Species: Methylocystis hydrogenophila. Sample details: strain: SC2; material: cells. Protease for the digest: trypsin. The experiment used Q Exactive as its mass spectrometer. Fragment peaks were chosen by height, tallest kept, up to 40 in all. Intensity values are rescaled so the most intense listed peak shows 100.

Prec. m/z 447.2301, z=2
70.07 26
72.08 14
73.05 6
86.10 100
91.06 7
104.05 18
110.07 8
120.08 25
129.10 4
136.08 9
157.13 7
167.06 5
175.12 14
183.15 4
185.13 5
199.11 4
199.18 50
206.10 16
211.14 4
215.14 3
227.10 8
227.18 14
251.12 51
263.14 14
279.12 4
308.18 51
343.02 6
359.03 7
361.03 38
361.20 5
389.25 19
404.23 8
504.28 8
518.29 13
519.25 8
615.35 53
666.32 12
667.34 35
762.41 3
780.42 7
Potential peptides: {"MFPEITR": "almost certain"}
Mods: none | Calculated monoisotopic mass: 892.4477 Da | Precursor mass error: -2.3 ppm | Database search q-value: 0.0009 | Observed mass: 892.446 Da
Fragment assignments: 175.12: y_1 +R, 389.25: y_3 +IT, 518.29: y_4 +E, 615.35: y_5 +P, 308.18: y_5^2+, 762.41: y_6 +F, 279.12: b_2 +MF, 251.12: a_2, 199.11: int. PE-28, 215.14: int. IT, 227.10: int. PE, 70.07: imm. P, 86.10: imm. L/I, 104.05: imm. M, 120.08: imm. F